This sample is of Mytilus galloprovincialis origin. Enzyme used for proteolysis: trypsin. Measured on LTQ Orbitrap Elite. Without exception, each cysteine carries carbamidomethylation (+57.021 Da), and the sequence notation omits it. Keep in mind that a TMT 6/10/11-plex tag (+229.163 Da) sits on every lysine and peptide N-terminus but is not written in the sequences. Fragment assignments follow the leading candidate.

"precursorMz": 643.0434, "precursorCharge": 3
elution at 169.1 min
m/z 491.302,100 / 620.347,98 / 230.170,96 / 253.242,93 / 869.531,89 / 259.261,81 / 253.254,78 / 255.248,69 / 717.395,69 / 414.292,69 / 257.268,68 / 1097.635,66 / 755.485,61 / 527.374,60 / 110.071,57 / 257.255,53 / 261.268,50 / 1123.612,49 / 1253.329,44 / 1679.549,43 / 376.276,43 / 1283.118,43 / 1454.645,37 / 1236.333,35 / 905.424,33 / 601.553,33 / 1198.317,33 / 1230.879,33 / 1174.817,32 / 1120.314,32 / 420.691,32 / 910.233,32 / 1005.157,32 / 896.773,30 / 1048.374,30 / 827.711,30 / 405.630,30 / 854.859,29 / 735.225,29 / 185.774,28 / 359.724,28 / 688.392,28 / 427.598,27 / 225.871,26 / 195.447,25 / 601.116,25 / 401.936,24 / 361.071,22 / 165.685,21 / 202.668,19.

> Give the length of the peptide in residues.
13 residues long.

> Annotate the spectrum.
| m/z | ion |
|---|---|
| 376.276 | y1 +K |
| 491.302 | y2 +D |
| 620.347 | y3 +E |
| 717.395 | y4 +P |
| 414.292 | b2 +AL |
| 527.374 | b3 +L |
| 755.485 | b5 +DL |
| 869.531 | b6 +N |
| 1097.635 | b8 +ID |
| 230.170 | intact tag |

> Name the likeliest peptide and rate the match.
ALLDLNIDLPEDK
Probability: 99%

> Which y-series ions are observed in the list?
y1, y2, y3 and y4.

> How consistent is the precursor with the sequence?
The theoretical value, m/z 643.0433, yields a relative error of +0.2 ppm.

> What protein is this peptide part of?
Reticulon-like protein (MGAL_10B026016, A0A8B6EAE0), residues 244 to 256.

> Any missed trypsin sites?
Zero.